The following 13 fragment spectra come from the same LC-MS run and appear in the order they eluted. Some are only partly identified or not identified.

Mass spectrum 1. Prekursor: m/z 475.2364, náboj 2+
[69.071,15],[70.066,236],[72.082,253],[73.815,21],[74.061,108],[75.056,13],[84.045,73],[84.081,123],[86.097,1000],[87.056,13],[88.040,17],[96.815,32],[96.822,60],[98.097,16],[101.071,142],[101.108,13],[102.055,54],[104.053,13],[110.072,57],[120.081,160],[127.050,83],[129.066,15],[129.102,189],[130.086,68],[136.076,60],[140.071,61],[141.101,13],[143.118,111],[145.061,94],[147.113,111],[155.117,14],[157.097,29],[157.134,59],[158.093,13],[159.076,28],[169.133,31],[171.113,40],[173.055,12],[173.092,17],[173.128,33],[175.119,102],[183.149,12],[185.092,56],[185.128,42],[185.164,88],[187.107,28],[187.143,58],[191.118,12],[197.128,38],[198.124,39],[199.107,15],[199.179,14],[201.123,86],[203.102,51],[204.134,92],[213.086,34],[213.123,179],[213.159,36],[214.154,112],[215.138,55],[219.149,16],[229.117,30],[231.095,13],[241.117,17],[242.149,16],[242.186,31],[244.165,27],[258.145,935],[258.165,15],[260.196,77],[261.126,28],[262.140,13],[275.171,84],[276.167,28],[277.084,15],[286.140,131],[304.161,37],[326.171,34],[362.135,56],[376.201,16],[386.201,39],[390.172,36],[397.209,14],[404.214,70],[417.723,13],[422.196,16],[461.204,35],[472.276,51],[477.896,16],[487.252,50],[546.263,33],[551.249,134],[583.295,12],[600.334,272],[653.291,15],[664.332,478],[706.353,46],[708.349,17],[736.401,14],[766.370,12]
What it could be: {"(cam)-DILM(ox)EAGK": "more likely than not, 65%", "D(cam)ILM(ox)EAGK": "less likely, 10%"}
Interpreted peaks under the best match: 147.113 is y1; 204.134 is y2; 275.171 is y3; 404.214 is y4; 551.249 is y5; 664.332 is y6; 173.055 is b1; 286.140 is b2; 546.263 is b4; 129.102 is y1-H2O; 130.086 is y1-NH3; 187.107 is y2-NH3; 386.201 is y4-H2O; 487.252 is y5-CH4SO; 600.334 is y6-CH4SO; 145.061 is a1; 258.145 is a2; 101.071 is internal-AG-CO; 129.066 is internal-AG; 261.126 is internal-LM(ox); 277.084 is internal-M(ox)E; 390.172 is internal-LM(ox)E; 461.204 is internal-LM(ox)EA; 84.045 is imm(E-H2O); 84.081 is imm(K-NH3); 86.097 is imm(L/I); 88.040 is imm(D); 101.108 is imm(K); 102.055 is imm(E); 104.053 is imm(M)

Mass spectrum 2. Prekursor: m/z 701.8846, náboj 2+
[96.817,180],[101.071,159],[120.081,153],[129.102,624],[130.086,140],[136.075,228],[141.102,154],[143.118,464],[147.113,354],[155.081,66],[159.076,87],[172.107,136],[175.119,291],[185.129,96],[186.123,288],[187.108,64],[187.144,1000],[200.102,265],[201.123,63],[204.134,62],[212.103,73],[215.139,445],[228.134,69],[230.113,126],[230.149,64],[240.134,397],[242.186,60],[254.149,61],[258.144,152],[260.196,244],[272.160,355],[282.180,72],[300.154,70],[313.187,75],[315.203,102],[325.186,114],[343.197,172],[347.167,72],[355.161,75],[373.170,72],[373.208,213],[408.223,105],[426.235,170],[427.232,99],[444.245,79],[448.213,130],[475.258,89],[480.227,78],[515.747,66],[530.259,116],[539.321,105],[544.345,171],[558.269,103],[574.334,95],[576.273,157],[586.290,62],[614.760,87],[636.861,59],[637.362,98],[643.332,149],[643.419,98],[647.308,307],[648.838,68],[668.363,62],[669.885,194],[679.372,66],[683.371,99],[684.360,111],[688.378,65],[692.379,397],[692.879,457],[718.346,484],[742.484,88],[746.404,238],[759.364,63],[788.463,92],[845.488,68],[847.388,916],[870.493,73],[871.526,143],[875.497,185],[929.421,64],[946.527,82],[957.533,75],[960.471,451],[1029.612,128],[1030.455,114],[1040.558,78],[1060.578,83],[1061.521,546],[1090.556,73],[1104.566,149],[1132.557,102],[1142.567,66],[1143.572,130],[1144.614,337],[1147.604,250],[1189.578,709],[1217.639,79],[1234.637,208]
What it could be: {"K(cam)LM(ox)SPEAEAILK": "less likely, 35%"}
Interpreted peaks: 147.113 is y1; 260.196 is y2; 870.493 is y8; 957.533 is y9; 1104.566 is y10; 1217.639 is y11; 759.364 is b6; 480.227 is b8 2+; 515.747 is b9 2+; 1143.572 is b10; 129.102 is y1-H2O; 130.086 is y1-NH3; 242.186 is y2-H2O; 427.232 is y8-NH3 2+; 1040.558 is y10-CH4SO; 282.180 is b2-NH3; 669.885 is precursor-CH4SO 2+; 692.879 is precursor-H2O 2+

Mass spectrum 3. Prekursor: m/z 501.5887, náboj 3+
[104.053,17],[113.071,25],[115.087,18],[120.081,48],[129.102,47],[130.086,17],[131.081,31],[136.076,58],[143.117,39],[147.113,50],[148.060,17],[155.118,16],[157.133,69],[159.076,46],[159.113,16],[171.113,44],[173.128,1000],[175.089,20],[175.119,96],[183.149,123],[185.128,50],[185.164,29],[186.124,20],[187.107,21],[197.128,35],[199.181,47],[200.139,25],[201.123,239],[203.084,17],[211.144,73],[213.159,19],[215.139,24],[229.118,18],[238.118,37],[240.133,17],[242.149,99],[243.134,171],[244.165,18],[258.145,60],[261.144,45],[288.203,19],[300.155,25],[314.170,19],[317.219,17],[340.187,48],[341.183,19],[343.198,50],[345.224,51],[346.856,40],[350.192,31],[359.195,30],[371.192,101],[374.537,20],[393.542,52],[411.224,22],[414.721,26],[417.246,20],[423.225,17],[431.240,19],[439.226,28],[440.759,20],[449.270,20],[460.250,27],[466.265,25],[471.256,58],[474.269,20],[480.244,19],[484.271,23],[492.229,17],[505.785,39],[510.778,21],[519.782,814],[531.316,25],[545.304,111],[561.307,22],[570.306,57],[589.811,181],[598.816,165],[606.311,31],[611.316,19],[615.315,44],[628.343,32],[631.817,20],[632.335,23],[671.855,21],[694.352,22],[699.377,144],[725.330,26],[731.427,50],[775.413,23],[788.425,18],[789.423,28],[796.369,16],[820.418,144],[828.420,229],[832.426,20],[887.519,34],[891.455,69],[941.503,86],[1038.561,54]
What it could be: unidentified

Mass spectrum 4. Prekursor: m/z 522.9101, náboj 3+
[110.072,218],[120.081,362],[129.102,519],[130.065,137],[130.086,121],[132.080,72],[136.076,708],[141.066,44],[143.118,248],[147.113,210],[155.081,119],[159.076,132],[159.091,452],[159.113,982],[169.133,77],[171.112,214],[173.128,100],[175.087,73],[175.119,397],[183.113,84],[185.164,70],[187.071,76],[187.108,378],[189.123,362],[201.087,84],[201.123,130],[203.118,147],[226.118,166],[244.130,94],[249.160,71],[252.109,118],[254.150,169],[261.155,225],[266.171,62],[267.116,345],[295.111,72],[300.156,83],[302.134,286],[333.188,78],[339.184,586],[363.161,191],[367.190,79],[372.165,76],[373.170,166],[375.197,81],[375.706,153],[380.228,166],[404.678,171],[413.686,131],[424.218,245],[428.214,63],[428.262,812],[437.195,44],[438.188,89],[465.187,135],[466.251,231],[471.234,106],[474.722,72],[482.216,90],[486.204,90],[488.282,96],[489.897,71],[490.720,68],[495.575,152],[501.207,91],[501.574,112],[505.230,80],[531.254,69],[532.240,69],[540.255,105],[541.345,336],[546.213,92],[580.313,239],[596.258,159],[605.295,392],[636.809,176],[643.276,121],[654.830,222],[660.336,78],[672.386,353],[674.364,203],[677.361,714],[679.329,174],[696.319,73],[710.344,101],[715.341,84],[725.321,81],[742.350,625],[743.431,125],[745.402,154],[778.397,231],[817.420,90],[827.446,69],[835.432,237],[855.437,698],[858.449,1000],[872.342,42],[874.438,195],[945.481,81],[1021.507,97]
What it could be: {"M(ox)FGGHWGTPGVYNK": "almost certain, 99%"}
Molecular formula: C72H99N19O19S; Bonds covered: 9 of 13; Order taken from the database: G3-H5, G7-T8, G10-V11
Interpreted peaks: 147.113 is y1; 261.155 is y2; 424.218 is y3; 580.313 is y5; 677.361 is y6; 339.184 is y6 2+; 835.432 is y8; 1021.507 is y9; 636.809 is y12 2+; 710.344 is y13 2+; 295.111 is b2; 546.213 is b5; 129.102 is y1-H2O; 130.086 is y1-NH3; 244.130 is y2-NH3; 660.336 is y6-NH3; 817.420 is y8-H2O; 482.216 is b5-CH4SO; 872.342 is b8-H2O; 267.116 is a2; 501.574 is precursor-CH4SO 3+; 252.109 is internal-GGH; 254.150 is internal-PGV; 438.188 is internal-GGHW; 531.254 is internal-PGVYN; 110.072 is imm(H); 120.081 is imm(F); 136.076 is imm(Y); 159.091 is imm(W)

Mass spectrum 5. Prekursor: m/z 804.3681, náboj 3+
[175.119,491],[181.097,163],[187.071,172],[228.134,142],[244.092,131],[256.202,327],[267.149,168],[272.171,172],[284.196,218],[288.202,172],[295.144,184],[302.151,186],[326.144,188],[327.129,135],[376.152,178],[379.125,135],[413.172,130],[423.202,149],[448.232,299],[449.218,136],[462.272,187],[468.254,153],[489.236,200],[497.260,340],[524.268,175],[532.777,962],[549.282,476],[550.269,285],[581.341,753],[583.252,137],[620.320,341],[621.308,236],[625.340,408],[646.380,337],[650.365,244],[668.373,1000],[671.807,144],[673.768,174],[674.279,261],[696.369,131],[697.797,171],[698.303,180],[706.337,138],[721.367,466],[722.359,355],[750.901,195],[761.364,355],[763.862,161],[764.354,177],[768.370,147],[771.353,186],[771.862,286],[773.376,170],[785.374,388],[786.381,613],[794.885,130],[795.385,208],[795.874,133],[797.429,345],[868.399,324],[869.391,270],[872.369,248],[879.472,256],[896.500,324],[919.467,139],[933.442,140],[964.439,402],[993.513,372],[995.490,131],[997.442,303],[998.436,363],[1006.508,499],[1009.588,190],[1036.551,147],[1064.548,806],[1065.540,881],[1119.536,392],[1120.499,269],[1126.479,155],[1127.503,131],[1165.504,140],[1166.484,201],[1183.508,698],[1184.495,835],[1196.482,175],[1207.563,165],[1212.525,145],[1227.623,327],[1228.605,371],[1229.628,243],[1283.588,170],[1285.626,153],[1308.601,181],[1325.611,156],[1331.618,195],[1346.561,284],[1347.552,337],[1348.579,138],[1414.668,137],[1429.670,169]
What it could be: {"RPDVISPGGN(deam)AYGEEM(ox)TATC(cam)LR": "less likely, 15%", "RPDVISPGGNAYGEEM(ox)TATC(cam)LR as its M+1 isotope": "less likely, 10%"}
Interpreted peaks under the best match: 175.119 is y1; 288.202 is y2; 448.232 is y3; 549.282 is y4; 620.320 is y5; 721.367 is y6; 868.399 is y7; 997.442 is y8; 1126.479 is y9; 1183.508 is y10; 1346.561 is y11; 872.369 is y16 2+; 468.254 is b4; 581.341 is b5; 668.373 is b6; 879.472 is b9; 1065.540 is b11; 1228.605 is b12; 1285.626 is b13; 1414.668 is b14; 302.151 is y5-NH3 2+; 933.442 is y8-CH4SO; 1165.504 is y10-H2O; 1166.484 is y10-NH3; 583.252 is y10-H2O 2+; 650.365 is b6-H2O; 489.236 is b10-NH3 2+; 524.268 is b11-H2O 2+; 244.092 is internal-GN(deam)A; 327.129 is internal-PGGN(deam); 998.436 is y8 M+1

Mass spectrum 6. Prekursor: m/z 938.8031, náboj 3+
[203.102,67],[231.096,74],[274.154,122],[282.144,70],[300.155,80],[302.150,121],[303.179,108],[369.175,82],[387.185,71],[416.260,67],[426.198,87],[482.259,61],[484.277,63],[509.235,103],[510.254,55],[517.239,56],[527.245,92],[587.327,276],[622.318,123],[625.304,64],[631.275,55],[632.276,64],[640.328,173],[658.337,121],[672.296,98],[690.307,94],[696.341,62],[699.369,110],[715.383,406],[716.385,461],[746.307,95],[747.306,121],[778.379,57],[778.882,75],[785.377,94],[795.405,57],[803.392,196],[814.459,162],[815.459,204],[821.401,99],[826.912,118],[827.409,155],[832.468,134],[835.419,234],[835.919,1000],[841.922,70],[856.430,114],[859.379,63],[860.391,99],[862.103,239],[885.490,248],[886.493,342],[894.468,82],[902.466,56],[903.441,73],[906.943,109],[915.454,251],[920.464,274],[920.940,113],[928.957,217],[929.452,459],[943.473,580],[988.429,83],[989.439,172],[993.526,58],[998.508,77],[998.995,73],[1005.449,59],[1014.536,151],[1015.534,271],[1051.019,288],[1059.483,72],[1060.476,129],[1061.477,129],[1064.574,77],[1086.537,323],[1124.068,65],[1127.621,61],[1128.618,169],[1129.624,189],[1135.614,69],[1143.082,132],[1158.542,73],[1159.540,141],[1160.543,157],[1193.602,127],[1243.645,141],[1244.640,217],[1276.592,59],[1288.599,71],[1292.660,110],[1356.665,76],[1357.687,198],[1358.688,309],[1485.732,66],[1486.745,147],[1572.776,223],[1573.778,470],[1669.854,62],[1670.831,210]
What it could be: {"TEPTTLASQPNVDTSHAAVVVQQ(deam)TYR": "more likely than not, 65%", "TEPTTLASQPNVDTSHAAVVVQ(deam)QTYR": "less likely, 30%"}
Interpreted peaks under the best match: 795.405 is y6; 894.468 is y7; 993.526 is y8; 1064.574 is y9; 1135.614 is y10; 943.473 is y17 2+; 1051.019 is y19 2+; 1086.537 is y20 2+; 1143.082 is y21 2+; 1193.602 is y22 2+; 1292.660 is y24 2+; 862.103 is y24 3+; 231.096 is b2; 929.452 is b9; 1124.068 is b22 2+; 778.379 is y6-NH3; 998.508 is y18-H2O 2+; 998.995 is y18-NH3 2+; 203.102 is a2; 300.155 is a3

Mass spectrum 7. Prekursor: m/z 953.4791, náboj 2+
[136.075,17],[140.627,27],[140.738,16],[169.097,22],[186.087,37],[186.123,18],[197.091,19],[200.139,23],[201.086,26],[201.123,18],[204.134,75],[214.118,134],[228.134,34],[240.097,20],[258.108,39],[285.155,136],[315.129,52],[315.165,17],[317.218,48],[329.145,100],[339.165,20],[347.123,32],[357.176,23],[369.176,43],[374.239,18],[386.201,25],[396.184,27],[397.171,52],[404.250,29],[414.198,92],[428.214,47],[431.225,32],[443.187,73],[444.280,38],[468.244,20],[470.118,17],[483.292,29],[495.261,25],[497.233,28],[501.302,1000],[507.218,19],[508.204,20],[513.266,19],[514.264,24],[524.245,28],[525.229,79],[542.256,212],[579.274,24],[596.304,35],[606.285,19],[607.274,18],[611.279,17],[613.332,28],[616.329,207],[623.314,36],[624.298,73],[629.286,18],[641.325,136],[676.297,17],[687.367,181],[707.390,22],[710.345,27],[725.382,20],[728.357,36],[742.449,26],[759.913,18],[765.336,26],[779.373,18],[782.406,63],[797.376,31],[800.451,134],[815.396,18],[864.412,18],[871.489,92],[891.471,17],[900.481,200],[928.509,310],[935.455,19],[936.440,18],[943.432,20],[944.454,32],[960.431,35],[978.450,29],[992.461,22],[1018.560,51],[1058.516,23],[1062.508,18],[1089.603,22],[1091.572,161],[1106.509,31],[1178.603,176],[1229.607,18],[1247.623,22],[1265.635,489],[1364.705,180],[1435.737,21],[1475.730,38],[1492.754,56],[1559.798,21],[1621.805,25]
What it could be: no peptide assigned

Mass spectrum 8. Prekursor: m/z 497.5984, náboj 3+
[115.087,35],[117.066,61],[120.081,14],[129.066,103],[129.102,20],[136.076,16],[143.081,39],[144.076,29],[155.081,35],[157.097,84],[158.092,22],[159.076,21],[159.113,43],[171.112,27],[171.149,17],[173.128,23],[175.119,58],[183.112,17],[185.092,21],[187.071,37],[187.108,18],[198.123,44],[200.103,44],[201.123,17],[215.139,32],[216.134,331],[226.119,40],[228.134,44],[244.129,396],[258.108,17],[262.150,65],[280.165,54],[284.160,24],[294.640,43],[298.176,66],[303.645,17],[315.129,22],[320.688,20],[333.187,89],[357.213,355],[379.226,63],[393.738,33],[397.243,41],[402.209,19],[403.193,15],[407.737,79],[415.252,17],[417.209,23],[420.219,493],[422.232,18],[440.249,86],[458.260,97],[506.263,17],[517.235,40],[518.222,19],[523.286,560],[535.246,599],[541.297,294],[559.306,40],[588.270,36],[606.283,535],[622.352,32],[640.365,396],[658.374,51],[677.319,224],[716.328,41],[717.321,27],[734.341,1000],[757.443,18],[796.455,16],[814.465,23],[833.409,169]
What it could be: {"(cam)-SVITTVVGAADSASR": "more likely than not, 75%"}
Interpreted peaks: 175.119 is y1; 262.150 is y2; 333.187 is y3; 420.219 is y4; 535.246 is y5; 606.283 is y6; 303.645 is y6 2+; 677.319 is y7; 734.341 is y8; 833.409 is y9; 417.209 is y9 2+; 244.129 is b2; 357.213 is b3; 458.260 is b4; 559.306 is b5; 658.374 is b6; 757.443 is b7; 814.465 is b8; 158.092 is y1-NH3; 402.209 is y4-H2O; 403.193 is y4-NH3; 517.235 is y5-H2O; 518.222 is y5-NH3; 588.270 is y6-H2O; 294.640 is y6-H2O 2+; 716.328 is y8-H2O; 717.321 is y8-NH3; 226.119 is b2-H2O; 440.249 is b4-H2O; 541.297 is b5-H2O; 640.365 is b6-H2O; 796.455 is b8-H2O; 117.066 is a1; 216.134 is a2; 115.087 is internal-AA-CO; 129.066 is internal-GA; 129.102 is internal-VG-CO; 143.081 is internal-AA; 157.097 is internal-VG; 159.076 is internal-SA; 173.128 is internal-TV-CO; 183.112 is internal-TV-H2O; 187.071 is internal-AD; 200.103 is internal-GAA; 201.123 is internal-TV; 215.139 is internal-IT; 228.134 is internal-VGA; 258.108 is internal-AAD; 315.129 is internal-GAAD; 415.252 is internal-VITT

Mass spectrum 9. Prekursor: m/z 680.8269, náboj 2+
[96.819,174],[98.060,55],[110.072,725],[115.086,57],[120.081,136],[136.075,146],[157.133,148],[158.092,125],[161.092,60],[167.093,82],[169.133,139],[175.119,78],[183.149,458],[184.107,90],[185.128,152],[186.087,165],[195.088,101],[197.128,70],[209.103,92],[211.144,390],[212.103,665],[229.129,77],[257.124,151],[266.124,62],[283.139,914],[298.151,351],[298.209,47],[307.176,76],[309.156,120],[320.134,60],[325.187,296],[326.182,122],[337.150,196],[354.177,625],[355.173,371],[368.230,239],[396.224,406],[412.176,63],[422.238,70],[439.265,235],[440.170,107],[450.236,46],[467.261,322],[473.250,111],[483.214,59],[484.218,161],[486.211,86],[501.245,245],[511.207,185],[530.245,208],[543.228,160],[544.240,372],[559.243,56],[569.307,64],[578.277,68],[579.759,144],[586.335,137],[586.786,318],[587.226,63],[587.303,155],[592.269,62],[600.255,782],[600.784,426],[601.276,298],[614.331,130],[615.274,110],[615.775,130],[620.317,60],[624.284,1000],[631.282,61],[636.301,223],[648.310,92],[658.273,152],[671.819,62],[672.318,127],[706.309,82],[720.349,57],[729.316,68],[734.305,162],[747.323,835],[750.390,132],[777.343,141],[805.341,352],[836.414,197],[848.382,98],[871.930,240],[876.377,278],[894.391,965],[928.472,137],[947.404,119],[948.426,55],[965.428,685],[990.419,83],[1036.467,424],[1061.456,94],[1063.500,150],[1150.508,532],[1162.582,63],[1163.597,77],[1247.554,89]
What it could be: {"LPNAAFFGGMGHAA": "almost certain, 99%"}
Molecular formula: C62H89N17O16S; Bonds covered: 13 of 13; Order taken from the database: none
Interpreted peaks: 161.092 is y2; 298.151 is y3; 355.173 is y4; 486.211 is y5; 543.228 is y6; 600.255 is y7; 747.323 is y8; 894.391 is y9; 965.428 is y10; 483.214 is y10 2+; 1036.467 is y11; 1150.508 is y12; 1247.554 is y13; 624.284 is y13 2+; 211.144 is b2; 325.187 is b3; 396.224 is b4; 467.261 is b5; 614.331 is b6; 1063.500 is b11; 600.784 is b12 2+; 636.301 is b13 2+; 615.775 is y13-NH3 2+; 307.176 is b3-H2O; 450.236 is b5-NH3; 592.269 is b12-NH3 2+; 183.149 is a2; 368.230 is a4; 439.265 is a5; 586.335 is a6; 671.819 is precursor-H2O 2+; 672.318 is precursor-NH3 2+; 158.092 is internal-NA-CO; 167.093 is internal-GH-CO; 184.107 is internal-PN-CO; 186.087 is internal-NA; 195.088 is internal-GH; 209.103 is internal-HA; 212.103 is internal-PN; 257.124 is internal-NAA; 266.124 is internal-GHA; 283.139 is internal-PNA; 354.177 is internal-PNAA; 501.245 is internal-PNAAF; 648.310 is internal-PNAAFF; 110.072 is imm(H); 120.081 is imm(F)

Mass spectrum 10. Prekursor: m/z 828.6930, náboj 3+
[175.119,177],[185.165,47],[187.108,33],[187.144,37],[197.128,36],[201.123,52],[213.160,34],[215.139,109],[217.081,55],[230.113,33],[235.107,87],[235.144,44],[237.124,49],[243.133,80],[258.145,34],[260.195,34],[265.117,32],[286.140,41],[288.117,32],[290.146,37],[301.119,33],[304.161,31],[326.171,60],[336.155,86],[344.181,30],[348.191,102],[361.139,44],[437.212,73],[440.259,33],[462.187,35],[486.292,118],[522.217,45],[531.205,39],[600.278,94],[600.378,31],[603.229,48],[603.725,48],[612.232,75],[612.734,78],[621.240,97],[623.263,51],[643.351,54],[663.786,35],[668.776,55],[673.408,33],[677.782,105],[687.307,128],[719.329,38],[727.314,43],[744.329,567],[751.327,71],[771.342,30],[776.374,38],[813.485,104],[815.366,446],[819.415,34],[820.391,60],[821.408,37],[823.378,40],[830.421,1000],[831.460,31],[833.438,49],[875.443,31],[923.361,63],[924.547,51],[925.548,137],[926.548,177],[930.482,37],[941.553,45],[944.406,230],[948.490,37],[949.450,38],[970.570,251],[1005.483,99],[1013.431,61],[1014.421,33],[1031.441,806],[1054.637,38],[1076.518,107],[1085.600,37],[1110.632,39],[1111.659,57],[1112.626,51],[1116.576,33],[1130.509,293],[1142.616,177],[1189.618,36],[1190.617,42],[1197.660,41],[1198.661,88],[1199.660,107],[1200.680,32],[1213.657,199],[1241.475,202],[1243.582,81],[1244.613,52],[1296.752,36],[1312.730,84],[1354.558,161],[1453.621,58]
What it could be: {"KM(diox)ETTQGDC(cam)SALVSEAGSYFDR": "highly likely, 85%"}
Molecular formula: C101H158N28O41S2; Bonds covered: 15 of 21; Order taken from the database: K1-T4, G7-D8, C9-A11
Interpreted peaks: 175.119 is y1; 290.146 is y2; 437.212 is y3; 600.278 is y4; 687.307 is y5; 744.329 is y6; 815.366 is y7; 944.406 is y8; 1031.441 is y9; 1130.509 is y10; 1243.582 is y11; 522.217 is b4; 623.263 is b5; 751.327 is b6; 462.187 is b8 2+; 1241.475 is b11; 621.240 is b11 2+; 1354.558 is b12; 677.782 is b12 2+; 1453.621 is b13; 727.314 is b13 2+; 1013.431 is y9-H2O; 1014.421 is y9-NH3; 612.232 is b11-H2O 2+; 612.734 is b11-NH3 2+; 668.776 is b12-H2O 2+; 185.165 is internal-LV-CO; 187.108 is internal-VS; 213.160 is internal-LV; 217.081 is internal-SE; 230.113 is internal-TQ; 288.117 is internal-SEA

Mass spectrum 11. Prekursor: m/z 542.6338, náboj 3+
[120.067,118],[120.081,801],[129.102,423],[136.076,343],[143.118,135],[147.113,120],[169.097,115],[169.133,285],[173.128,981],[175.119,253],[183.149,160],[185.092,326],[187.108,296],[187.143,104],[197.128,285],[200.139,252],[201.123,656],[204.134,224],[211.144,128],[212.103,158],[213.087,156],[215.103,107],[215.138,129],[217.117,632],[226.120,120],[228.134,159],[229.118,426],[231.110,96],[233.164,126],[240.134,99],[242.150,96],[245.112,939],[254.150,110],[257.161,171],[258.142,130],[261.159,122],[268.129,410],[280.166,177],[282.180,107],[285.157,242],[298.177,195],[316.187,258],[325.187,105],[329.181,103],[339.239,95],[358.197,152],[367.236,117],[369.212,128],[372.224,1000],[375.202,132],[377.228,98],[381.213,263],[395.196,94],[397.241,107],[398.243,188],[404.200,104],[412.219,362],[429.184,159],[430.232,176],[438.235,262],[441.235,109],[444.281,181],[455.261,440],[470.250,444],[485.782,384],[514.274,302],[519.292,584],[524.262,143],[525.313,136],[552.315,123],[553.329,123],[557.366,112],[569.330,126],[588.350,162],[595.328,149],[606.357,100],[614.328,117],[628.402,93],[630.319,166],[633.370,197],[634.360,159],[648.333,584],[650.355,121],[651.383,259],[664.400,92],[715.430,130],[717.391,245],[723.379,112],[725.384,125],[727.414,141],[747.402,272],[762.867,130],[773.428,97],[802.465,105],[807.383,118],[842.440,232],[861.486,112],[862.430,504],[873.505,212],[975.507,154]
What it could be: {"(cam)-QVIGPVLDVEFPAGK": "more likely than not, 70%"}
Interpreted peaks: 147.113 is y1; 204.134 is y2; 372.224 is y4; 519.292 is y5; 648.333 is y6; 747.402 is y7; 862.430 is y8; 975.507 is y9; 285.157 is b2; 398.243 is b3; 455.261 is b4; 552.315 is b5; 651.383 is b6; 129.102 is y1-H2O; 187.108 is y2-NH3; 258.142 is y3-NH3; 630.319 is y6-H2O; 268.129 is b2-NH3; 381.213 is b3-NH3; 438.235 is b4-NH3; 633.370 is b6-H2O; 634.360 is b6-NH3; 861.486 is b8-H2O; 257.161 is a2; 226.120 is internal-PAG; 254.150 is internal-GPV; 367.236 is internal-VIGP; 120.081 is imm(F)

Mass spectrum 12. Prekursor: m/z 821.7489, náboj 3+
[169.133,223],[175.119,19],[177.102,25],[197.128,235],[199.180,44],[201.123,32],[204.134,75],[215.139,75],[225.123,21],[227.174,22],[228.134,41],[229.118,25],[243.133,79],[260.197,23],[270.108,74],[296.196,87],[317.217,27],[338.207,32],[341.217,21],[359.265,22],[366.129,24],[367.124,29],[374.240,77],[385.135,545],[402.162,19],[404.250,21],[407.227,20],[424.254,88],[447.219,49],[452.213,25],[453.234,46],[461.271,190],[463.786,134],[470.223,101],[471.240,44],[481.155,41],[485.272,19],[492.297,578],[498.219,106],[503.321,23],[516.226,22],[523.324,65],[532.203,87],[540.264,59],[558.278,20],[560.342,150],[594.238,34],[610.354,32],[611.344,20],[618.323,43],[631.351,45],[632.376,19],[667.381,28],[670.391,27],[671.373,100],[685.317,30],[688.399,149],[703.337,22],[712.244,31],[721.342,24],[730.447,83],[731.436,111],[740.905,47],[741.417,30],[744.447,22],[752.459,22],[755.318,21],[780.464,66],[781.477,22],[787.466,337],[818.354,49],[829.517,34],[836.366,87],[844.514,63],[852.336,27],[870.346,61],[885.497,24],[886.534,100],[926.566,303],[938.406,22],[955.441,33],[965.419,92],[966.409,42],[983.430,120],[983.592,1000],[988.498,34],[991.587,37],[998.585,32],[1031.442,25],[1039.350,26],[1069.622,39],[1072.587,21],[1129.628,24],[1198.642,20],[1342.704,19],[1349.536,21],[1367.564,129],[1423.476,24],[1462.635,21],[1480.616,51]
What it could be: no confident match

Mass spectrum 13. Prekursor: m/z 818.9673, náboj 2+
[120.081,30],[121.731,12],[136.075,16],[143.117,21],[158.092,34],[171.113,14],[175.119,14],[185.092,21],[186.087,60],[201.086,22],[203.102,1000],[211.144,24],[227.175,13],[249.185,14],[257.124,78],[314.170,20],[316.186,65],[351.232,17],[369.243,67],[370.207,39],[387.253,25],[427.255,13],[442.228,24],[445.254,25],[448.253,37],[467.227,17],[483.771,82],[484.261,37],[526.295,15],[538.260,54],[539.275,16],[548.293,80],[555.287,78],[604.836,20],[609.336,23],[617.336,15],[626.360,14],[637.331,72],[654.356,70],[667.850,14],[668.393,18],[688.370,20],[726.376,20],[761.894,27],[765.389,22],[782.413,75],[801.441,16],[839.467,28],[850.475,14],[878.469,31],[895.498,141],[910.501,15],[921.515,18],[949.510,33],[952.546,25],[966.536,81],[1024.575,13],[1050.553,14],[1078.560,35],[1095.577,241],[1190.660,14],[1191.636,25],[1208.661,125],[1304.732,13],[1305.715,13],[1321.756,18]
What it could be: unassigned

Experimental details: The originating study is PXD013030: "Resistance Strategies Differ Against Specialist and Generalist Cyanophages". Sample conditions: organism: Synechococcus; treatment: cyanophage infection. The digest was prepared with trypsin. Run on Q Exactive, fragmented with HCD.